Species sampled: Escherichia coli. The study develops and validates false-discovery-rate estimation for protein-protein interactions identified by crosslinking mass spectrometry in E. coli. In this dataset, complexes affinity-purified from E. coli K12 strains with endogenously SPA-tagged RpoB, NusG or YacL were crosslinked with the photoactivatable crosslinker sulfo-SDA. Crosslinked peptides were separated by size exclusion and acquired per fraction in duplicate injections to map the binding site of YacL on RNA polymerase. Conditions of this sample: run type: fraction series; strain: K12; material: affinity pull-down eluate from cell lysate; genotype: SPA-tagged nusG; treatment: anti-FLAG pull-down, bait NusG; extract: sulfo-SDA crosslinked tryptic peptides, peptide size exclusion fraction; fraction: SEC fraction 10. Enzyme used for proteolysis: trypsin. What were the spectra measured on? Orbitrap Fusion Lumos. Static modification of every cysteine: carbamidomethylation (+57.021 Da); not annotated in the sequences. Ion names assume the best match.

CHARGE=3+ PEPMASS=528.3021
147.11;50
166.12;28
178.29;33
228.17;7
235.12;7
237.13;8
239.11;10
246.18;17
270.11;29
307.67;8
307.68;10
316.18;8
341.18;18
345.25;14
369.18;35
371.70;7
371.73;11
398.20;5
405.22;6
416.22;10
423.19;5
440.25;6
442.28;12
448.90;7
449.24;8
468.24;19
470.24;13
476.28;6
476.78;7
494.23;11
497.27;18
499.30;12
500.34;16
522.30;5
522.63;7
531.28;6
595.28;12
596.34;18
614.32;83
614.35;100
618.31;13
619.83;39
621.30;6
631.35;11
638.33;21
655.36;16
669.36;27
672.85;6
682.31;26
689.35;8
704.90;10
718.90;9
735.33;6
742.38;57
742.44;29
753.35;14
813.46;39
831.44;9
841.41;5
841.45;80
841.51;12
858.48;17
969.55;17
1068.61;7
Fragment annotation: 147.11: y1 +K | 246.18: y2 +V | 345.25: y3 +V | 614.35: y6 +PGD | 307.68: y6^2 | 742.44: y7 +K | 371.73: y7^2 | 841.51: y8 +V | 442.28: b4 | 499.30: b5 +G | 614.32: b6 +D | 307.67: b6^2 | 742.38: b7 +Q | 371.70: b7^2 | 841.45: b8 +V | 969.55: b9 +K | 619.83: b12^2 +PGD | 669.36: b13^2 +V | 718.90: b14^2 +V | 228.17: y2-H2O | 596.34: y6-H2O | 476.28: y9-H2O^2 | 476.78: y9-NH3^2 | 704.90: y14-H2O^2 | 813.46: a8 | 522.30: p-H2O^3 | 522.63: p-NH3^3 | 270.11: internal PGD | 369.18: internal PGDV | 398.20: internal KPGD | 468.24: internal PGDVV
What it could be:
1) RATIGDQVKPGDVVK, 99%
PTMs: none
Elemental formula: C68H119N21O22
Theoretical neutral mass: 1581.8839 Da
Explained intensity: 66%
Backbone bonds with an ion: 9 of 14
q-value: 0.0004
Source protein: Dual-specificity RNA pseudouridine synthase RluF (rluF, Q8X4L9)
Position in protein: 39-53
Precursor neutral mass: 1581.884 Da
Residues whose order the peaks leave open: R1-I4, P10-D12